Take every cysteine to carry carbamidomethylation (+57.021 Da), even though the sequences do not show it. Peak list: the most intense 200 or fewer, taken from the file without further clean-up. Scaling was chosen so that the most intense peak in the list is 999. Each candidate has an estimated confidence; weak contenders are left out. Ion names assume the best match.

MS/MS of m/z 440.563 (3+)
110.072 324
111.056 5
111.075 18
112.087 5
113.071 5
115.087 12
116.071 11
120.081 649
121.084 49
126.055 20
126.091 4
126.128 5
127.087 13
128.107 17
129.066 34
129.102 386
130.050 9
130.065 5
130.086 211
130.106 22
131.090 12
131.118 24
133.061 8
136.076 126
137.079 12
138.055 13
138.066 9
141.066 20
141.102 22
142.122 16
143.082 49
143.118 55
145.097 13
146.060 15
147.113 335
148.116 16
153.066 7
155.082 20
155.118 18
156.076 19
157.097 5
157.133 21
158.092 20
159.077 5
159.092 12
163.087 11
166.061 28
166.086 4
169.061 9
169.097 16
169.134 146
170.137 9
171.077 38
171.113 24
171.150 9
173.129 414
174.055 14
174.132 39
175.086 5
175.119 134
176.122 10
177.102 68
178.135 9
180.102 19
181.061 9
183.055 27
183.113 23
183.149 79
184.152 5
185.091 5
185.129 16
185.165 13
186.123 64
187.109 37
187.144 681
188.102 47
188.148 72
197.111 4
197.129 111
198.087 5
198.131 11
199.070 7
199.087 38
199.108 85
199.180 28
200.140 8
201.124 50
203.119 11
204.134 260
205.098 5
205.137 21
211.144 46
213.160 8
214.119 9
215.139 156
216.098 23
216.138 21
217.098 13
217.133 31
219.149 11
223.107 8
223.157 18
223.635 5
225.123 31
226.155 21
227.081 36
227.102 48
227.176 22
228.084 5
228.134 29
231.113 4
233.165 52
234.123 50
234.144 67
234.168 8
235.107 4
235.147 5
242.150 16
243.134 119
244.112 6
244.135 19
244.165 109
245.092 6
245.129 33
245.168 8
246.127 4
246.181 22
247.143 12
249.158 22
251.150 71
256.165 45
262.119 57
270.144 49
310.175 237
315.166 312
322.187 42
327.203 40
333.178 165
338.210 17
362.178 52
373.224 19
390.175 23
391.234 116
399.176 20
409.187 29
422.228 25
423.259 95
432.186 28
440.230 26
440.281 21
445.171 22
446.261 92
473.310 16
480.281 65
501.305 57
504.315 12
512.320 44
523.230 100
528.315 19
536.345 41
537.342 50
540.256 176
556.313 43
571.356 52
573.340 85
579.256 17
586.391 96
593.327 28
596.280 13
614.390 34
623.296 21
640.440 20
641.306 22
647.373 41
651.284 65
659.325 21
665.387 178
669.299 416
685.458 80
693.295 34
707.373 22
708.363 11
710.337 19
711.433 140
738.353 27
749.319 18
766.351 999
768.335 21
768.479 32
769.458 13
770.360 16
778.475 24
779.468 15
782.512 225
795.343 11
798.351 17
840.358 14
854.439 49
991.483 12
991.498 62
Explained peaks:
m/z 147.11: y1
m/z 204.13: y2
m/z 333.18: y3
m/z 446.26: y4
m/z 223.64: y4^2
m/z 593.33: y5
m/z 707.37: y6
m/z 854.44: y7
m/z 991.50: y8
m/z 216.10: b2
m/z 129.10: y1-18
m/z 130.09: y1-17
m/z 186.12: y2-18
m/z 187.11: y2-17
m/z 315.17: y3-18
m/z 198.09: b2-18
m/z 199.07: b2-17
m/z 596.28: b5-17
m/z 188.10: a2
m/z 399.18: HFN internal
m/z 409.19: FNF internal
m/z 110.07: imm(H)
m/z 120.08: imm(F)
m/z 111.08: imm(H) 13C
m/z 121.08: imm(F) 13C
m/z 131.09: y1-17 13C
m/z 148.12: y1 13C
m/z 205.14: y2 13C
Leading candidate: NTLHFNFIEGK
Confidence: 0.99
Could also be: none close
Modified residues: none | Molecular formula: C61H90N16O17 | Theoretical neutral mass: 1318.6670 Da | Share of listed intensity explained: 28% | Bonds covered: 9 of 10 | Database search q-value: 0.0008 | Precursor neutral mass: 1318.667 Da

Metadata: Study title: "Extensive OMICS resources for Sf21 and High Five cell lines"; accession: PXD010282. The study covers Spodoptera frugiperda and Trichoplusia ni. Sample details: strain: Sf21; material: cells; extract: tryptic peptides, high pH reversed-phase prefractionated; method: MaxQuant Andromeda peak list, HCD FTMS. Enzymatic digestion was performed using trypsin. These are deconvoluted peaks, so an ion of higher charge, the precursor included, can appear at its 1+ m/z.